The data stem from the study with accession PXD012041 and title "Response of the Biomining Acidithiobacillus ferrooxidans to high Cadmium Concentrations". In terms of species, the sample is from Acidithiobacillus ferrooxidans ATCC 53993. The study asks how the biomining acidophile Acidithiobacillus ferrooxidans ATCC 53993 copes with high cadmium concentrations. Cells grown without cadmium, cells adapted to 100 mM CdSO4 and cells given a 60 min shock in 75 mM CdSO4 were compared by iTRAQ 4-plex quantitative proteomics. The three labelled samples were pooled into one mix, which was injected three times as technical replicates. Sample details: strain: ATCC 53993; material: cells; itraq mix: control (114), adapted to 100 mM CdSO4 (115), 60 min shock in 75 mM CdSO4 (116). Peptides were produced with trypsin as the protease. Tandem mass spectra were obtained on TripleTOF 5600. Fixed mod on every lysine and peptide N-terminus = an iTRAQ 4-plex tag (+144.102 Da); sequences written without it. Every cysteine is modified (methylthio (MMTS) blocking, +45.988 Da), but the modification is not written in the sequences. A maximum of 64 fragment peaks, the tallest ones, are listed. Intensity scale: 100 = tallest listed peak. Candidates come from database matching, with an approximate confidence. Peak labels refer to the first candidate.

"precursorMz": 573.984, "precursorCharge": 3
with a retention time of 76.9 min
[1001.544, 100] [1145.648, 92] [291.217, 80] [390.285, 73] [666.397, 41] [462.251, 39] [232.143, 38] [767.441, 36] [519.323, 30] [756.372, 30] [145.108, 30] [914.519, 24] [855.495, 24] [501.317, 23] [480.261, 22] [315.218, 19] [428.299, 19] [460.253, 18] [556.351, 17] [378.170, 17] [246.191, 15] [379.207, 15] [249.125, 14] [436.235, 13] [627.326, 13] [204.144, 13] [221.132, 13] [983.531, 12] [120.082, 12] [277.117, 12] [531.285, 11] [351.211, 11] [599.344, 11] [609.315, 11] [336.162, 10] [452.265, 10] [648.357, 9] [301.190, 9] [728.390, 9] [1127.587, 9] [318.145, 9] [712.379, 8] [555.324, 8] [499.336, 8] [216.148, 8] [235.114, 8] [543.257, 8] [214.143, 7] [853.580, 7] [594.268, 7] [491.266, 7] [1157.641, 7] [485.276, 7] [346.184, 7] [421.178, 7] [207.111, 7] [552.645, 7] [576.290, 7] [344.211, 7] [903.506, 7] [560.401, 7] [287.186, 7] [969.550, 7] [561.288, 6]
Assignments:
560.40 → y3
903.51 → y6
452.27 → y6 2+
216.15 → b1
315.22 → b2
428.30 → b3
499.34 → b4
556.35 → b5
145.11 → whole tag
Plausible peptides:
* AVIAGM[Oxidation]NPMDLKR - 0.80
* AVIAGMNPM[Oxidation]DLKR - 0.10
The peaks do not settle the modification site.
Protein: Chaperonin GroEL (groEL, B5EN19)
Location: 106-118
Observed mass: 1718.930 Da